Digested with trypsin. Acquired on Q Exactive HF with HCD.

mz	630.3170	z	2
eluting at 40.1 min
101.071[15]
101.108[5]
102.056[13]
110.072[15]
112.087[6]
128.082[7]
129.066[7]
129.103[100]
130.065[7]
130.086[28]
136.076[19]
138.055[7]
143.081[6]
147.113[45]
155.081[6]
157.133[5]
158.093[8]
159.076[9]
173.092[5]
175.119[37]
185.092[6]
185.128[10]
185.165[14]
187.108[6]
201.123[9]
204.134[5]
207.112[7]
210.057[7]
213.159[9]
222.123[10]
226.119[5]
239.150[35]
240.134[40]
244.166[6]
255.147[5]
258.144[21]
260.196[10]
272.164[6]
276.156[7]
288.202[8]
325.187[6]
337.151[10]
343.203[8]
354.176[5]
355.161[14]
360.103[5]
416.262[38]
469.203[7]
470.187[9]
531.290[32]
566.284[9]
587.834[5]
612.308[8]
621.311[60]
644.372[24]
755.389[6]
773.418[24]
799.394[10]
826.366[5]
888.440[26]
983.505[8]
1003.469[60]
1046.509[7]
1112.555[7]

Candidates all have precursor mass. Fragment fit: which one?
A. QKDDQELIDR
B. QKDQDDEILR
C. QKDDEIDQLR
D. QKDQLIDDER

C. Matched b and y ion counts: 5 for A, 5 for B, 9 for C and 4 for D.

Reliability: 0.99
Peak annotations: a1 101.07 | imm. K 101.11 | imm. E 102.06 | imm. R-17 112.09 | y1-17 158.09 | y1 175.12 | b2-18 239.15 | b2-17 240.13 | y2 288.20 | b3-18 354.18 | b3-17 355.16 | DDE internal 360.10 | y3 416.26 | b4-18 469.20 | b4-17 470.19 | y4 531.29 | y9^2 566.28 | prec-18^2 621.31 | y5 644.37 | y6 773.42 | b7-18 826.37 | y7 888.44 | y8 1003.47